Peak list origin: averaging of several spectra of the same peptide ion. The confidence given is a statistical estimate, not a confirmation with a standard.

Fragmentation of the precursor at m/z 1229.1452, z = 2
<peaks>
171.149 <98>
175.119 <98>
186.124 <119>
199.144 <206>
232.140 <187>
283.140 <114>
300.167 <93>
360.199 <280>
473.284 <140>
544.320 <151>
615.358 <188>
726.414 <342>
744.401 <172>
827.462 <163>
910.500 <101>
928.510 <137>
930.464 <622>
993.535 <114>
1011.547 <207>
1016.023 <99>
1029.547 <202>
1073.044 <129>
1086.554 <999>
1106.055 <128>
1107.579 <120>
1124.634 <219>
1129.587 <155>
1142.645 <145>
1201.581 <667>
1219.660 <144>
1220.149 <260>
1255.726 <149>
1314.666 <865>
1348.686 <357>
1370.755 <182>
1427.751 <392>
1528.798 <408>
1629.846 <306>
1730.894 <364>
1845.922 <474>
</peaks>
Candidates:
1) VVINK(+58.01)DTTTIIDGVGEEAAIQGR	high
Elemental formula: C104H177N29O39
Calculated monoisotopic mass: 2456.2758 Da
Explained intensity: 67%
Bond coverage: 17 of 22
Source protein: Chaperonin GroEL (groEL, P0A6F5)
Organism: Escherichia coli
Fragment annotation: a2 at 171.149, y1 at 175.119, b2 at 199.144, y2 at 232.140, y3 at 360.199, y4 at 473.284, y5 at 544.320, y6 at 615.358, y7 at 744.401, y9 at 930.464, y11 at 1086.554, y12 at 1201.581, precursor-18(2+) at 1220.149, y13 at 1314.666, y14 at 1427.751, y15 at 1528.798, y16 at 1629.846, y17 at 1730.894, y18 at 1845.922

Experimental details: Sample species: Escherichia coli. The data were collected using HCD fragmentation.